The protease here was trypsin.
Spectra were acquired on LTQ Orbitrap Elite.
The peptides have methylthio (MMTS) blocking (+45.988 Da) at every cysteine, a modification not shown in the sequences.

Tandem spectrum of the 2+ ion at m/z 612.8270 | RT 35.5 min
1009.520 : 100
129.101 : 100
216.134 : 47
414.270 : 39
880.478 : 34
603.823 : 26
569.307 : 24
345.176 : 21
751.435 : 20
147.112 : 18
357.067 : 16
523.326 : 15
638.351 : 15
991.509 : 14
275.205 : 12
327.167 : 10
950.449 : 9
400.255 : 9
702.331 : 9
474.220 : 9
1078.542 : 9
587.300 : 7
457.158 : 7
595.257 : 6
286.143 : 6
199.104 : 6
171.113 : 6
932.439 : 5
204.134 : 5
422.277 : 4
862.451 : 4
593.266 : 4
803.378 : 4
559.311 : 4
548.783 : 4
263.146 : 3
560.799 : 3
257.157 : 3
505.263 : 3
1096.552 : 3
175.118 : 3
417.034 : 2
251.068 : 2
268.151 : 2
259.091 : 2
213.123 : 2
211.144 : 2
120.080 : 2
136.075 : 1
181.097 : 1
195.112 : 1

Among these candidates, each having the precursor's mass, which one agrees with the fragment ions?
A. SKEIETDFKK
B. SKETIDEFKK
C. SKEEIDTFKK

The peptide is SKEEIDTFKK (C).

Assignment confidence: very high
Fragment annotation:
- y8, 1009.520
- y1-H2O, 129.101
- b2, 216.134
- y7, 880.478
- precursor-H2O 2+, 603.823
- y9 2+, 569.307
- b3, 345.176
- y6, 751.435
- y1, 147.112
- y4, 523.326
- y5, 638.351
- y8-H2O, 991.509
- y2, 275.205
- b3-H2O, 327.167
- b8, 950.449
- b6, 702.331
- b4, 474.220
- b9, 1078.542
- b5, 587.300
- b8-H2O, 932.439
- y3, 422.277
- b7, 803.378
- a5, 559.311
- y9-NH3 2+, 560.799
- y8 2+, 505.263
- int. EE, 259.091
- immonium F, 120.080